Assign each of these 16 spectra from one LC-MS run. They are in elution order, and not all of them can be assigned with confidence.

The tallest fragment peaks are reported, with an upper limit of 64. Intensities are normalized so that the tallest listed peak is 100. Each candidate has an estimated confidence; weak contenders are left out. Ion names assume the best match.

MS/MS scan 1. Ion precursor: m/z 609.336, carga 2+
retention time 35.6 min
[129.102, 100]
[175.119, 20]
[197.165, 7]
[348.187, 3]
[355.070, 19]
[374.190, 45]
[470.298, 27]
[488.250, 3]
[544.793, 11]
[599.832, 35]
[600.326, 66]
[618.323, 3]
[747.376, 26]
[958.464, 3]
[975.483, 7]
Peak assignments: y1 +R = 175.12, y5 = 618.32, y6 +E = 747.38, y6^2 = 374.19, y8 +LD = 975.48, y8^2 = 488.25, y9^2 +I = 544.79, b4 = 470.30, y8-NH3 = 958.46, precursor-H2O^2 = 599.83, precursor-NH3^2 = 600.33
Candidates, best first:
1. KILDEGERTR at M+1 - 99%
Modifications: none; Formula: C50H89N17O18; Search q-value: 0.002; Source protein: Large ribosomal subunit assembly factor BipA (typA, Q88CY5)

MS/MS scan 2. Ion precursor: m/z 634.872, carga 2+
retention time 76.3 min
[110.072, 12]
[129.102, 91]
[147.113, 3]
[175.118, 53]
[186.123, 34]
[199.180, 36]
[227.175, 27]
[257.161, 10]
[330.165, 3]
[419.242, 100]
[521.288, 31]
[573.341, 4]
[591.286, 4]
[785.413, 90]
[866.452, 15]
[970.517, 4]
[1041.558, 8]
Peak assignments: y1 +R = 175.12, y5 = 573.34, y7 +PD = 785.41, y9 +GK = 970.52, y10 +A = 1041.56, y10^2 = 521.29, b2 +LL = 227.18, a2 = 199.18, int(GK) = 186.12, int(AGK) = 257.16
Candidates, best first:
1. LLAGKPDEGVIR at M+1 - 90%
Modifications: none; Formula: C56H98N16O17; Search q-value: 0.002; Source protein: Chemotaxis protein CheA (PP_1492, Q88MS6)

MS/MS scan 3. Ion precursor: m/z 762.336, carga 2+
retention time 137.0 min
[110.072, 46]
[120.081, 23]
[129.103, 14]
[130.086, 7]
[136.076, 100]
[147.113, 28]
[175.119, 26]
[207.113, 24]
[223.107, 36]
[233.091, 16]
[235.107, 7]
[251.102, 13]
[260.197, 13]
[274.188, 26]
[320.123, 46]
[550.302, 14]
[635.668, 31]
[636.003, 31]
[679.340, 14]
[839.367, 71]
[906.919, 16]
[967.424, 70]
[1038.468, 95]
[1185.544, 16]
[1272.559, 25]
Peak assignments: y1 +R = 175.12, y2 +V = 274.19, y4 +FE = 550.30, y5 +E = 679.34, y6 +C[Carbamidomethyl] = 839.37, y7 +Q = 967.42, y8 +A = 1038.47, y9 +F = 1185.54, y10 +S = 1272.56, b2 +YS = 251.10, b2-H2O = 233.09, b3-H2O = 320.12, a2 = 223.11, int(SF-CO) = 207.11, int(SF) = 235.11, immonium F = 120.08, immonium Y = 136.08
Candidates, best first:
1. YSSFAQC[Carbamidomethyl]EFEVR at M+1 - 99%
Modifications: carbamidomethylation on C7; Formula: C67H95N17O22S; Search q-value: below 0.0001; Source protein: Putative phosphoenolpyruvate synthase regulatory protein (PP_2081, Q88L54)

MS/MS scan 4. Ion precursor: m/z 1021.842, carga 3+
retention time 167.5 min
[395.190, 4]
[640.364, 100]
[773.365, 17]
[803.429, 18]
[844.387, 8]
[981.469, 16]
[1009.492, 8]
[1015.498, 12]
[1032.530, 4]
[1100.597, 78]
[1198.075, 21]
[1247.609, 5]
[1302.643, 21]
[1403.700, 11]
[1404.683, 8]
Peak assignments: y6 = 640.36, y7 +Y = 803.43, y10 +PSI = 1100.60, y12 +SD = 1302.64, y13 +T = 1403.70, b9 = 844.39, b15^2 = 773.37, b19^2 = 981.47, precursor-NH3^3 = 1015.50, int(PPAE) = 395.19
Candidates, best first:
1. FPNGNAAATPFVDKDITSDPSIYPPAEVK at M+2 - 85%
2. FPN[Deamidated]GNAAATPFVDKDITSDPSIYPPAEVK at M+1 - 5%
Deamidation and a 13C precursor both add about 1 Da.
Modifications: none; Formula: C139H209N33O45; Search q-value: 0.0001; Source protein: Spermidine/putrescine ABC transporter-periplasmic subunit (spuD, Q88CJ9)

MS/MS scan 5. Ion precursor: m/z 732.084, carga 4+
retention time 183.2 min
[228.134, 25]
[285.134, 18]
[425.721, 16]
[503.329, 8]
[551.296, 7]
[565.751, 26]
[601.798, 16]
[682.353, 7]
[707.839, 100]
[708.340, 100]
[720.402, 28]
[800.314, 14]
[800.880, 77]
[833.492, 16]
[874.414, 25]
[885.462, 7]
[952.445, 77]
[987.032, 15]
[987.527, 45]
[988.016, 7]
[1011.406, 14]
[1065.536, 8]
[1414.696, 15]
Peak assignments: y9 = 952.45, y10 +L = 1065.54, y11^2 +H = 601.80, y13 +PD = 1414.70, y13^2 = 707.84, y14^2 +W = 800.88, y15^2 +F = 874.41, b2 +FH = 285.13, b6 = 800.31, b9-H2O = 1011.41, y13^2 iso1 = 708.34
Candidates, best first:
1. FHEEEQAGTFFWPDHLGSDSNVAFR at M+2 - 90%
Modifications: none; Formula: C133H179N35O41; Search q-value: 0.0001; Source protein: DNA helicase-related protein (PP_3691, Q88GN0)

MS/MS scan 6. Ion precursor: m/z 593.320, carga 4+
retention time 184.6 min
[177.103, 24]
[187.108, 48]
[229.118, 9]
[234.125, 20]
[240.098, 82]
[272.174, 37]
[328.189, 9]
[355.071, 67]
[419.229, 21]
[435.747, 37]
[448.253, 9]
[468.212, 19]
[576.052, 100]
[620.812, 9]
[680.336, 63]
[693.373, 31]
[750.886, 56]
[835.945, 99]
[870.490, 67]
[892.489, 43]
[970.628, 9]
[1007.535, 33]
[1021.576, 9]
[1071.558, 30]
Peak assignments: y8 = 870.49, y8^2 = 435.75, y9 +H = 1007.54, y13^2 = 693.37, y14^2 +D = 750.89, y16^2 +GL = 835.95, y17^2 +L = 892.49, b2-H2O = 240.10, b4-H2O = 468.21, int(ID) = 229.12, int(IDV) = 328.19
Candidates, best first:
1. EQIDVLGLDGAHIHPGMSLPLR at M+2 - 65%
2. EQIDVLGLDGAHLHPGMSLPLR at M+2 - 25%
The sequence fits with Ile and with Leu.

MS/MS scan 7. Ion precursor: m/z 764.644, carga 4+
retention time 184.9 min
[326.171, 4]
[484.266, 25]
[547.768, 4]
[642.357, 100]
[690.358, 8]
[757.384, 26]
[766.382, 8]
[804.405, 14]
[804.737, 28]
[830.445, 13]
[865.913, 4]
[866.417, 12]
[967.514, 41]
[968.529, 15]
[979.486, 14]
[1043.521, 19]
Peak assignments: y6 = 642.36, y7 +D = 757.38, y9 +PL = 967.51, y9^2 = 484.27, y15^2 = 830.45, b9^2 = 547.77, b14^2 = 865.91, b16^2 +LN = 979.49, b17^2 +K = 1043.52, b20^3 +PLD = 804.41, int(PLD) = 326.17, b20^3 iso1 = 804.74, b14^2 iso1 = 866.42
Candidates, best first:
1. LDSDRELQHWLHAELNKPLDPAEVAR at M+3 - 80%
2. LDSDRELQ[Deamidated]HWLHAELNKPLDPAEVAR at M+2 - 10%
Deamidation and a 13C precursor both add about 1 Da.
Source protein: Tellurite resistance TerB family protein (PP_1487, Q88MT1)

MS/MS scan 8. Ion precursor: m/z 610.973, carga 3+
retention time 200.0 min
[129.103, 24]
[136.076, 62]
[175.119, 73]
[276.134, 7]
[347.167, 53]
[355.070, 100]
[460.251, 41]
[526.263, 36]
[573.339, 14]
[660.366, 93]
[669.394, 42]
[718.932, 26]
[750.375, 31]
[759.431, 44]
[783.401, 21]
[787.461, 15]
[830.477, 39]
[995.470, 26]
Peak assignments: y1 +R = 175.12, y3 +GD = 347.17, y4 +L = 460.25, y5 +L = 573.34, y6 +S = 660.37, y7 +V = 759.43, y8 +A = 830.48, immonium Y = 136.08
Candidates, best first:
1. YNNSSSYALAVSLLGDR at M+1 - 90%
Modifications: none; Formula: C79H124N22O28; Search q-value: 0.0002; Source protein: Membrane-bound lytic murein transglycosylase (PP_4798, Q88DM7)

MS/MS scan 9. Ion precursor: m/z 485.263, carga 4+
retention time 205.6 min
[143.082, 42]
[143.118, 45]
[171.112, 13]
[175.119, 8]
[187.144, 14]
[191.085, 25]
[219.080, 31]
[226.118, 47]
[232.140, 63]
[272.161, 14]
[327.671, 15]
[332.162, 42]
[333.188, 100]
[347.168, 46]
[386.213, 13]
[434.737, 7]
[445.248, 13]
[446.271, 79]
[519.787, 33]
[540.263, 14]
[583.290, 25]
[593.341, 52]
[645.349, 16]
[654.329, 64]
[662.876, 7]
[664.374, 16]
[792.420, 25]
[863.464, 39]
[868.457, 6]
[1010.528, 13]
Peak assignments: y1 +R = 175.12, y2 +G = 232.14, y3 +N[Deamidated] = 347.17, y5 +VH = 583.29, y6 +A = 654.33, y6^2 = 327.67, y8 +TI = 868.46, y8^2 = 434.74, y10^2 +GL = 519.79, b2 +SM = 219.08, b3 +I = 332.16, b4 +L = 445.25, a2 = 191.09, int(GL-CO) = 143.12, int(GL) = 171.11, int(PQ) = 226.12, int(GLT) = 272.16
Candidates, best first:
1. SMILPQMVGLTIAVHN[Deamidated]GR - 99%
Modifications: deamidation on N16; Formula: C84H144N24O24S2; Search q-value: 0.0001; Source protein: Small ribosomal subunit protein uS19 (rpsS, Q88QN1)

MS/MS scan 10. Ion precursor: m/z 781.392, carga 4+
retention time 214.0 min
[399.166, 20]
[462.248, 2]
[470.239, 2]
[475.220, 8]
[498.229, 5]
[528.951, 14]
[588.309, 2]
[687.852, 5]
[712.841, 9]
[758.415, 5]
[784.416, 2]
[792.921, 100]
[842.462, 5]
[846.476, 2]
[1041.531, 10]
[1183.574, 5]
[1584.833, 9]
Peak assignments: y7 = 846.48, y12^2 = 687.85, y14 +PL = 1584.83, y14^2 = 792.92, y14^3 = 528.95, y15^2 +V = 842.46, y18^2 +PDW = 1041.53, y14-NH3^2 = 784.42, b4-H2O = 475.22, int(PDW) = 399.17
Candidates, best first:
1. YVETVYGEVPDWVPLEENGVKFEAPVR at M+1 - 60%

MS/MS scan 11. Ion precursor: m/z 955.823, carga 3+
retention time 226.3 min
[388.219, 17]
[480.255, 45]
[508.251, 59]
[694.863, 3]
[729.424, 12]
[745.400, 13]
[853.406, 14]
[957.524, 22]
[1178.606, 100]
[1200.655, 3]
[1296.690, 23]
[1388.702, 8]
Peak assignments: y7 = 729.42, y11 = 1200.66, y13^2 +GM = 694.86, y22^2 = 1178.61, b5 = 508.25, a5 = 480.26
Candidates, best first:
1. LADAHPAEDLLSLEGMDKDLAAELAVR at M+2 - 60%

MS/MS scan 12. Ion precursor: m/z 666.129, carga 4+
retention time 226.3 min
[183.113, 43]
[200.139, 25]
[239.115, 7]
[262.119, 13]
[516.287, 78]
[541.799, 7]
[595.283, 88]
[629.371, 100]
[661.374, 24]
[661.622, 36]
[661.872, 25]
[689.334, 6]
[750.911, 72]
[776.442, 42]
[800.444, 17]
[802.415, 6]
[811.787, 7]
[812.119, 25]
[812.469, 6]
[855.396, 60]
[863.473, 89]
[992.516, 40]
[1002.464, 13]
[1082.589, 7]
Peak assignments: y10 = 1082.59, y10^2 = 541.80, y14^2 = 750.91, y15^2 +V = 800.44, y22^3 = 811.79, b11^2 = 629.37, b6-H2O = 689.33, b7-H2O = 802.42, a2 = 200.14, precursor-H2O^4 = 661.37, precursor-NH3^4 = 661.62, precursor-NH3^4 iso1 = 661.87, y22^3 iso1 = 812.12
Candidates, best first:
1. QVFNFALIKVPAHLHELLDASGLK at M+1 - 60%

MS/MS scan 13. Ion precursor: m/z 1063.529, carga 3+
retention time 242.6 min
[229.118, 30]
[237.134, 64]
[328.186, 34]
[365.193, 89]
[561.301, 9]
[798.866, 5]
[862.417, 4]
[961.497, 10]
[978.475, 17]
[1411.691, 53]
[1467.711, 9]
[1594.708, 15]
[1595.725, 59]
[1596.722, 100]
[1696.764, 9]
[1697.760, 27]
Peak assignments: y5 = 561.30, y8 +SVD = 862.42, y9 +V = 961.50, y26^2 = 1411.69, b2 +VH = 237.13, b3 +Q = 365.19, int(LD) = 229.12
Candidates, best first:
1. VHQPVNTDGSINLEAWLDHVVSVDSALDR at M+2 - 30%
2. VHQPVNTDGSINLEGWLEHVVSVDSALDR at M+2 - 25%
Another sequence also explains some of the peaks.

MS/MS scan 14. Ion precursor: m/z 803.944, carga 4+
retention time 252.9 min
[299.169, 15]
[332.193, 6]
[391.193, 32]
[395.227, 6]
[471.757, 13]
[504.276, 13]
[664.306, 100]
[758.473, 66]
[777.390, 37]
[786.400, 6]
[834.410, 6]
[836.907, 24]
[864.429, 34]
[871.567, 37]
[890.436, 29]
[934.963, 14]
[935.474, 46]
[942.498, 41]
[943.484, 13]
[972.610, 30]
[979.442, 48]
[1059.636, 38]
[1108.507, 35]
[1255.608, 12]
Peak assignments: y7 = 758.47, y8 +I = 871.57, y9 +T = 972.61, y10 +S = 1059.64, b3 +QAV = 299.17, b15^2 = 777.39, b4-NH3 = 395.23
Candidates, best first:
1. QAVLADVEGQVKEDAILASNTSTISINLLAK at M+1 - 30%
2. QAVLAEVEGQVKDDAILASNTSTISINLLAK at M+1 - 25%
Another sequence also explains some of the peaks.

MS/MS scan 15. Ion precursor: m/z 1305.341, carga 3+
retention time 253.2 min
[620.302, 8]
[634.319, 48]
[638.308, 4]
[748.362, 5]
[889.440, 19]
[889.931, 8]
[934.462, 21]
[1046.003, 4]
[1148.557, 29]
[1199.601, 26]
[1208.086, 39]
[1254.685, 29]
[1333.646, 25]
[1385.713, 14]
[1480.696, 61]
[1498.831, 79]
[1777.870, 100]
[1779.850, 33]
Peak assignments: y6 = 634.32, y7 +N = 748.36, y9 +SV = 934.46, y11 +DV = 1148.56, y13 +NA = 1333.65, y14 +F = 1480.70, y17 +PTV = 1777.87, y17^2 = 889.44, y24^2 = 1208.09, b12 = 1254.69, b14 +ML = 1498.83
Candidates, best first:
1. ANKLQDTALSLVMLPLDGPGTPTVFNADVSVNPASTMK at M+1 - 60%

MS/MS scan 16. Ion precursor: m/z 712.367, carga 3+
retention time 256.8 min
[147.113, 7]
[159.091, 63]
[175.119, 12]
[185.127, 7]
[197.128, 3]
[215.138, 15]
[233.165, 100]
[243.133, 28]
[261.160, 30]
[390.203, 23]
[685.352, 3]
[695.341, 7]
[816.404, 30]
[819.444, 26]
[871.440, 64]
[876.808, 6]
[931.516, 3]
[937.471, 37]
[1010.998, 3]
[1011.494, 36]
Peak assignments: y1 +K = 147.11, y11^2 = 685.35, y13^2 +FD = 816.40, y15^2 +EL = 937.47, y16^2 +F = 1011.00, b2 +LF = 261.16, b3 +E = 390.20, a2 = 233.17, int(EL-CO) = 215.14, int(EL) = 243.13, y16^2 iso1 = 1011.49
Candidates, best first:
1. LFELFDFYESEANRLIK at M+1 - 90%
Modifications: none; Formula: C101H148N22O29; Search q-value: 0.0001; Source protein: Glycine--tRNA ligase alpha subunit (glyQ, Q88RR8)

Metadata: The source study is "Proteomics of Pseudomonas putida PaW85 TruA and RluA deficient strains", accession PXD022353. The specimen is from Pseudomonas putida KT2440. Experimental condition: strain: PaW85 (KT2440 isogenic); material: whole cells; genotype: wild type; medium: M9 glucose + casamino acids; time: mid-log phase. The enzyme used for digestion was trypsin. These spectra were measured on LTQ Orbitrap XL.